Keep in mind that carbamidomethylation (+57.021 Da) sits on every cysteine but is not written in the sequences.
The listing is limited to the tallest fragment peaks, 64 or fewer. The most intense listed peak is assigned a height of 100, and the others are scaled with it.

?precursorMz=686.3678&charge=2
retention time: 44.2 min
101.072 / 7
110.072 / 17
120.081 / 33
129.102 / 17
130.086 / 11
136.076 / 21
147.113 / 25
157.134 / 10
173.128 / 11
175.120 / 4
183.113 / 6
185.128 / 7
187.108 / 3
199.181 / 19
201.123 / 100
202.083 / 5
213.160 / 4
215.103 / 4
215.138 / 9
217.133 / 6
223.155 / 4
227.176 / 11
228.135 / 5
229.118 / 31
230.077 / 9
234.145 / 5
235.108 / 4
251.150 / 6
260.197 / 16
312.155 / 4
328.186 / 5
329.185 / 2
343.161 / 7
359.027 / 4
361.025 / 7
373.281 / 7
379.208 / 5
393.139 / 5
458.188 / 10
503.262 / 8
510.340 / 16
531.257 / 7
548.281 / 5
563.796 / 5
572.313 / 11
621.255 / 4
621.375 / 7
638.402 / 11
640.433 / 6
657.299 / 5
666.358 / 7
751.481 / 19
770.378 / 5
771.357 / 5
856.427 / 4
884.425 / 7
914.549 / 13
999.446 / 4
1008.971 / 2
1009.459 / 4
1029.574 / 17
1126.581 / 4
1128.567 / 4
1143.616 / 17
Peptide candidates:
* DLNDYLQHILK (0.99)
PTMs: none; Formula: C62H98N16O19; Precursor error: +1.2 ppm; Protein match: Coatomer subunit beta (COPB1, P53618); Protein positions: 861-871; Species: Homo sapiens; Observed mass: 1370.721 Da; Order not shown by the fragments: D1-L2
Peak labels: 101.072 = immonium Q, 110.072 = immonium H, 129.102 = y1-H2O+, 130.086 = y1-NH3+, 136.076 = immonium Y, 147.113 = y1+, 199.181 = int. IL-CO, 201.123 = a2+, 202.083 = int. ND-CO, 223.155 = int. HI-CO, 227.176 = int. IL, 228.135 = int. LN, 229.118 = b2+, 230.077 = int. ND, 251.150 = int. HI, 260.197 = y2+, 343.161 = b3+, 373.281 = y3+, 379.208 = int. LQH, 393.139 = int. NDY, 458.188 = b4+, 510.340 = y4+, 563.796 = y9-NH3++, 572.313 = y9++, 621.255 = b5+, 621.375 = y5-NH3+, 638.402 = y5+, 751.481 = y6+, 914.549 = y7+, 999.446 = b8+, 1029.574 = y8+, 1126.581 = y9-NH3+, 1143.616 = y9+

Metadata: In terms of species, the sample is from Homo sapiens. Sample details: run type: fraction series; strain: Hep3B; material: cells; health: hepatocellular carcinoma; method: Q Exactive, data-dependent LC-MS/MS; fraction: fraction 13. Peptides were fragmented with HCD.